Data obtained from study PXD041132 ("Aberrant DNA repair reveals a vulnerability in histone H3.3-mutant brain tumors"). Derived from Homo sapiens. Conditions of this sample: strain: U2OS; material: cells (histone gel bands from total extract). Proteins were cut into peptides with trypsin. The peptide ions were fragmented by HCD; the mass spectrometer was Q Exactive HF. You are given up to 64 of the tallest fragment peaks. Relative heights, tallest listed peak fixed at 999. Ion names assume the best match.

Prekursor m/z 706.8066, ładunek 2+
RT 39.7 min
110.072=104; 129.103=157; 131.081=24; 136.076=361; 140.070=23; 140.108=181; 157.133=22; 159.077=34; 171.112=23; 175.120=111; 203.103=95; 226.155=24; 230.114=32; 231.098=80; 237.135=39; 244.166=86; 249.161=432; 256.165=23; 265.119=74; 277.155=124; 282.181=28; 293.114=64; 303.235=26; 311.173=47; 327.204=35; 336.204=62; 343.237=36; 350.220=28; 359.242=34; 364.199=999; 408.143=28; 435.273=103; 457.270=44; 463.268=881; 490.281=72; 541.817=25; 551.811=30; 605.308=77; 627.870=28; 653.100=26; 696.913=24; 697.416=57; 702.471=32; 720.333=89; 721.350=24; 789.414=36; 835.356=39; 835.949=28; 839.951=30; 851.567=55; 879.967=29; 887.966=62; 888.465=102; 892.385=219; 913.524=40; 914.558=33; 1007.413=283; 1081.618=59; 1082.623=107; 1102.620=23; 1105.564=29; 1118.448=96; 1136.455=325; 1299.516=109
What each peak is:
249.161,a2
136.076,imm Y
1136.455,y9
1007.413,y8
892.385,y7
277.155,b2
175.120,y1
1299.516,y10
1118.448,y9-H2O
720.333,y5
605.308,y4
490.281,y3
835.356,y6
359.242,y2
408.143,int(YED)
Match: IYEDGDDDMK[+56.0262]R
Certainty: good
Modified residues: propionylation on K10 | Formula: C58H89N15O24S | Theoretical neutral mass: 1411.5926 Da | Matched intensity: 36% | Bonds covered: 10 of 10 | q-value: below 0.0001 | Protein: Calcyclin-binding protein (CACYBP, Q9HB71) | Position in protein: 198-208 | Protein's organism: Homo sapiens | Order taken from the database: none